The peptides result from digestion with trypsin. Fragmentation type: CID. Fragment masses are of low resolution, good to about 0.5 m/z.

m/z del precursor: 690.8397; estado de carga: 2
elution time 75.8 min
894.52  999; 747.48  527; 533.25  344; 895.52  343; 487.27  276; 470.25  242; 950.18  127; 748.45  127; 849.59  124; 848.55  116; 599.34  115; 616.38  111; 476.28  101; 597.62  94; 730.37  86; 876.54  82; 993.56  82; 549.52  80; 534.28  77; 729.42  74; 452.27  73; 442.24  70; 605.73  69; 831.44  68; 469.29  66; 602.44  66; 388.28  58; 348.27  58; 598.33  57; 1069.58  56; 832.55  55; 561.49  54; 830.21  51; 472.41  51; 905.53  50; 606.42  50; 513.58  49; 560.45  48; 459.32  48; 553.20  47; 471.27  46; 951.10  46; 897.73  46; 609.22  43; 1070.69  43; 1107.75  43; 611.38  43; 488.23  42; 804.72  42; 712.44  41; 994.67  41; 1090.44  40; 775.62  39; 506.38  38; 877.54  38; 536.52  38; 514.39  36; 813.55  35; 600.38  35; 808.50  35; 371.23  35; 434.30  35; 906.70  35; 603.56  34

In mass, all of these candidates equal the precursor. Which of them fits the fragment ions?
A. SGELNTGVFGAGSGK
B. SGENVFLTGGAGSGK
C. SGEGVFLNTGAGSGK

Best fit: B
How many b and y ions match? 7 for A, 12 for B and 7 for C.

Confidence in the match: very strong
Marked peaks:
348.27 y4
371.23 b4-NH3
388.28 b4
469.29 b5-H2O
470.25 b5-NH3
471.27 b5-NH3 isotope
476.28 y6
487.27 b5
488.23 b5 isotope
533.25 y7
534.28 y7 isotope
606.42 a6
616.38 b6-H2O or y8-H2O
730.37 b7-NH3 or y9-NH3
747.48 y9
748.45 y9 isotope
831.44 b8-NH3
848.55 b8
876.54 y10-H2O
894.52 y10
895.52 y10 isotope
905.53 b9
906.70 b9 isotope
993.56 y11
994.67 y11 isotope